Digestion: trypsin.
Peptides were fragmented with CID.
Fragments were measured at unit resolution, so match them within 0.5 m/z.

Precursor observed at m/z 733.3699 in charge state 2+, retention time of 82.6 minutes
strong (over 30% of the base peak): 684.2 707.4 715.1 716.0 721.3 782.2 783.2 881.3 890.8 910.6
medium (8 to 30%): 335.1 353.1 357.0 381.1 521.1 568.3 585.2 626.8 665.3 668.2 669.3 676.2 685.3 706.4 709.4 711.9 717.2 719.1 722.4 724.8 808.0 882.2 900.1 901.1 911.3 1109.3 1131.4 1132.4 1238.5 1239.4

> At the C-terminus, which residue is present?
That is lysine (K).

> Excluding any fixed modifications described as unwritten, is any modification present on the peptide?
None to report.

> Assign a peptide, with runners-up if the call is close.
NLEDLVNFWSTK
Conf.: 99%
Could also be: nothing close

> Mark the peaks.
y3: 335.1
b3: 357.0
y4: 521.1
b5-NH3: 568.3
b5: 585.2
y5: 668.2
y11(2+): 676.2
b6: 684.2
b6+i: 685.3
y6: 782.2
y7: 881.3
y7+i: 882.2
y9: 1109.3
b9: 1131.4
b9+i: 1132.4
y10: 1238.5
y10+i: 1239.4

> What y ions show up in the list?
y3, y4, y5, y6, y7, y9, y10 and y11.